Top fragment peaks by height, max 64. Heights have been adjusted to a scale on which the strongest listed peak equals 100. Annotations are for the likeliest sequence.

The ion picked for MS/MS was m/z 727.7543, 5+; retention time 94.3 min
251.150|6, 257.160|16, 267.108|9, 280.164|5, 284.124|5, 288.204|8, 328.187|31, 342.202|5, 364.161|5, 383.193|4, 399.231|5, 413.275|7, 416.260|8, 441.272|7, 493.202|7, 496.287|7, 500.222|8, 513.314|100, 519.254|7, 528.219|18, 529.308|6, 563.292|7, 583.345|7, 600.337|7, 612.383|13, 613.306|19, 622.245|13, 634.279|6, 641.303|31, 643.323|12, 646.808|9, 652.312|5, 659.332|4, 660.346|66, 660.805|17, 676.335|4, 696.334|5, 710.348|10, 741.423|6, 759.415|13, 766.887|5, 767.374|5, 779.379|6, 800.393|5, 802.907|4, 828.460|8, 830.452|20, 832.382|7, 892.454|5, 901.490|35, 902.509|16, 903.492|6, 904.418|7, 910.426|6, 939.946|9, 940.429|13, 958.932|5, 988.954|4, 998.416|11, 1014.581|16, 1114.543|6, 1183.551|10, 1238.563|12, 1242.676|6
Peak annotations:
288.204,y(2) +LR
416.260,y(3) +Q
513.314,y(4) +P
257.160,y(4)++
612.383,y(5) +V
741.423,y(6) +E
828.460,y(7) +S
528.219,b(5)
641.303,b(6) +I
1183.551,b(11)
660.805,b(12)++ +H
710.348,b(13)++ +V
766.887,b(14)++ +L
939.946,b(17)++ +AC(cam)D
399.231,y(3)-NH3
496.287,y(4)-NH3
500.222,a(5)
613.306,a(6)
364.161,internal PHE
493.202,internal PHEE
622.245,internal PHEEE
Match: FGGEHIPNSPFHVLAC(cam)DPLPHEEEPSEVPQLR
Confidence in the match: 90%
PTMs: carbamidomethylation on C16
Theoretical neutral mass: 3633.7311 Da
Cleavages seen: 13 of 31
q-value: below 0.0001

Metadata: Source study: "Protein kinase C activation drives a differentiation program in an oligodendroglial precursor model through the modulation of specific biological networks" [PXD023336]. Sample species: Homo sapiens. Experimental condition: strain: MO3.13 oligodendroglial cell line; material: cells; treatment: untreated control; medium: DMEM high glucose with 10% FBS. The sample was digested using trypsin. The measurements used Q Exactive as the mass spectrometer and HCD for fragmentation.